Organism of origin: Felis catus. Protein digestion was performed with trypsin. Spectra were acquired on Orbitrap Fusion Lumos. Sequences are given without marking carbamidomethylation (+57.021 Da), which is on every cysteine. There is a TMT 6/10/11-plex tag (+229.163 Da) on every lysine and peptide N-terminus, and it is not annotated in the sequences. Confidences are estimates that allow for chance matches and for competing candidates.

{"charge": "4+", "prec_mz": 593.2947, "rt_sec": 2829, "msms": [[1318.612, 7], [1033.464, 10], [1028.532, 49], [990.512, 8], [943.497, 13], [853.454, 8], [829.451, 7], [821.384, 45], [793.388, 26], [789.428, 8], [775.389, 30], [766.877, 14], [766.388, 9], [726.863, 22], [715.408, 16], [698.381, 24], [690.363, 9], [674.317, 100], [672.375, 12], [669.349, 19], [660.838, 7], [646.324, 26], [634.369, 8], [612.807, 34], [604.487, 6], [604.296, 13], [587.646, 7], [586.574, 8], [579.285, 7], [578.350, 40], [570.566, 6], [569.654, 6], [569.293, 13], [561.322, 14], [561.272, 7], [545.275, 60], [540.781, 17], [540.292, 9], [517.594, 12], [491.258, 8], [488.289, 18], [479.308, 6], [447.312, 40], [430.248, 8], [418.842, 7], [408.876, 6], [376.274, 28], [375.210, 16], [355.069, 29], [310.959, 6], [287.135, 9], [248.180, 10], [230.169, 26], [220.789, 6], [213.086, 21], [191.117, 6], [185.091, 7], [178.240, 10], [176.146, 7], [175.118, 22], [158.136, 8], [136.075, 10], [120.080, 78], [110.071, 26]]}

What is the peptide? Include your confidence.
AEDEFPDLSGHNNHMAK
Confidence in the match: 0.99
Other candidates: none in contention

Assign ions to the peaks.
mz,ion
376.274,y1
447.312,y2
578.350,y3
715.408,y4
829.451,y5
943.497,y6
540.781,y7 2+
569.293,y8 2+
612.807,y9 2+
408.876,y9 3+
669.349,y10 2+
726.863,y11 2+
775.389,y12 2+
430.248,b2
545.275,b3
674.317,b4
821.384,b5
1033.464,b7
561.322,y3-NH3
698.381,y4-NH3
604.296,y9-NH3 2+
660.838,y10-NH3 2+
766.388,y12-H2O 2+
766.877,y12-NH3 2+
646.324,a4
793.388,a5
185.091,internal PD-CO
213.086,internal PD
110.071,imm H
120.080,imm F
230.169,cleaved tag

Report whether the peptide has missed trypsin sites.
Zero missed sites.